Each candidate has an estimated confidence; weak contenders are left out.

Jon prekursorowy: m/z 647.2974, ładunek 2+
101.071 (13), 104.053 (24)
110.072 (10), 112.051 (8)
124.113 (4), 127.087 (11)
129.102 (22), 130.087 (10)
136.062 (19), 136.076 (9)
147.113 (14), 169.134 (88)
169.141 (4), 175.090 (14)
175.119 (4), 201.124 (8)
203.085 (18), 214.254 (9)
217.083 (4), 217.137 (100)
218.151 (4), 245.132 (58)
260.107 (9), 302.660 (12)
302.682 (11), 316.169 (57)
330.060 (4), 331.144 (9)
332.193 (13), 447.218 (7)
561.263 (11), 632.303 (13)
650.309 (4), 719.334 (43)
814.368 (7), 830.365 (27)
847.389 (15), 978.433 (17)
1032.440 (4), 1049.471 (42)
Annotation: 147.113 y1+ | 218.151 y2+ | 332.193 y3+ | 561.263 y5+ | 632.303 y6+ | 719.334 y7+ | 978.433 y9+ | 1049.471 y10+ | 245.132 b2+ | 316.169 b3+ | 847.389 b8+ | 129.102 y1-H2O+ | 130.087 y1-NH3+ | 201.124 y2-NH3+ | 1032.440 y10-NH3+ | 830.365 b8-NH3+ | 217.137 a2+ | 175.090 internal-MA-CO | 203.085 internal-MA | 260.107 internal-MQ | 331.144 internal-AMQ | 101.071 immonium Q | 104.053 immonium M
First choice: IMAMQSANDNAK
Probability: 90%
Calculated mass: 1292.5853 Da
Error: -3.9 ppm
Share of listed intensity explained: 72%
Cleavages seen: 9 of 11
Residues the ladder does not order: I1-M2, M4-Q5

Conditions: Enzyme: trypsin. Setup: Q Exactive HF, HCD.